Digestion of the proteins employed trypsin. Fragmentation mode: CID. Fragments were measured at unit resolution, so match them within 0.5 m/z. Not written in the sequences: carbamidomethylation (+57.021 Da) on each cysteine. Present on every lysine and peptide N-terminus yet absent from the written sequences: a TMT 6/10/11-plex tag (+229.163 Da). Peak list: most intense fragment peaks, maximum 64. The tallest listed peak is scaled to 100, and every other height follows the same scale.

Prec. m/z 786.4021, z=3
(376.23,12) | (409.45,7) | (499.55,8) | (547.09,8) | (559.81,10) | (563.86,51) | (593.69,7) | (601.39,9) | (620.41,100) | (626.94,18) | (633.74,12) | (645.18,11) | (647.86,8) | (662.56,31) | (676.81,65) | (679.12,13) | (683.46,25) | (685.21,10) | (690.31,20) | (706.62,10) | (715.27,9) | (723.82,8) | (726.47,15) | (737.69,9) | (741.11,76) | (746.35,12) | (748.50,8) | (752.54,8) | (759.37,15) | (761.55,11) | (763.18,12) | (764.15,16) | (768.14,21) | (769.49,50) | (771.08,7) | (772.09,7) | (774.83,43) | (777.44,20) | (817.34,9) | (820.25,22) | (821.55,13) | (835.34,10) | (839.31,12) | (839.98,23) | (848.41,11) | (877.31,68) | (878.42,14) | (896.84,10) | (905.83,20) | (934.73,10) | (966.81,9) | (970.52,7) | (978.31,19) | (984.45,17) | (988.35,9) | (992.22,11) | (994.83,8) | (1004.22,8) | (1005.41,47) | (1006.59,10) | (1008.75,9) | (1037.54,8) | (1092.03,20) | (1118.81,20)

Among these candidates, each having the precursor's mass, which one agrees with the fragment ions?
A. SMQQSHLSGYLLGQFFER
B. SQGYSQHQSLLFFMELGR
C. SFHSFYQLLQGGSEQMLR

Best fit: C

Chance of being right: 99%
Ion assignments: b6^2 (499.55), y4 (547.09), y10^2 (559.81), b7^2 (563.86), b3 (601.39), b8^2 (620.41), b9^2 (676.81), b10^2 (741.11), y6 (763.18), b11^2 (769.49), b5-H2O (817.34), y7 (820.25), b5 or y14^2 (835.34), y8 (877.31), y8 isotope (878.42), b14^2 (905.83), y9 (1005.41), y9 isotope (1006.59), b17^2 (1092.03)